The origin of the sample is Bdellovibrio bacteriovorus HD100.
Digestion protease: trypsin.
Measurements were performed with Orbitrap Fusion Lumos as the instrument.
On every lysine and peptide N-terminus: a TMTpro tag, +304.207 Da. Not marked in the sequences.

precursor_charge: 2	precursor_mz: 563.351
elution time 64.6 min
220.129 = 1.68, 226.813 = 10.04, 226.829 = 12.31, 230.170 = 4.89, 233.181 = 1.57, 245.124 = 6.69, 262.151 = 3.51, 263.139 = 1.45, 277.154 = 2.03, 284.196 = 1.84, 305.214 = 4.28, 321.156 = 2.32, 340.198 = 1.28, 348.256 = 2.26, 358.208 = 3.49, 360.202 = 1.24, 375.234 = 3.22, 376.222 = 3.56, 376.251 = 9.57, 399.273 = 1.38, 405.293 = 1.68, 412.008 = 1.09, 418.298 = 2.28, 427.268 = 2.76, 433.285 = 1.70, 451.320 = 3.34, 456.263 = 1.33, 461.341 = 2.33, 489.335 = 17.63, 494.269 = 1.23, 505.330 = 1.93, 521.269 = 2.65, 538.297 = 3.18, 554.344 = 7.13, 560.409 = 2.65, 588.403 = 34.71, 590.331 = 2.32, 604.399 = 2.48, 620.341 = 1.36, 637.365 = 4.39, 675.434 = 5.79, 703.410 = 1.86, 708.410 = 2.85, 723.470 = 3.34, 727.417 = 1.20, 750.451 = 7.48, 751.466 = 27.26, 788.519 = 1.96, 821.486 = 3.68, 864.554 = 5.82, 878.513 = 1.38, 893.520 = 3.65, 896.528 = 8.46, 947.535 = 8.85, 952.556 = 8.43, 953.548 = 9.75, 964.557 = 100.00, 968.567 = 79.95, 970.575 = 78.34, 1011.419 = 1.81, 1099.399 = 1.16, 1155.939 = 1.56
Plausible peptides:
1) ALVYLSR	confident
Modifications: only the fixed ones
Chemical formula: C46[13C]7H89N11[15N]2O13
Monoisotopic mass: 1124.6878 Da
Intensity explained: 29%
Bond coverage: 5 of 6
Taxon: Bdellovibrio bacteriovorus
Observed mass: 1124.687 Da
Peak identities: {"245.124": "y2-NH3", "262.151": "y2", "305.214": "whole tag", "348.256": "a1", "358.208": "y3-NH3", "375.234": "y3", "376.222": "LVY internal", "376.251": "b1", "461.341": "a2", "489.335": "b2", "521.269": "y4-NH3", "538.297": "y4", "554.344": "precursor-H2O++", "560.409": "a3", "588.403": "b3", "620.341": "y5-NH3", "637.365": "y5", "723.470": "a4", "750.451": "y6", "751.466": "b4", "864.554": "b5"}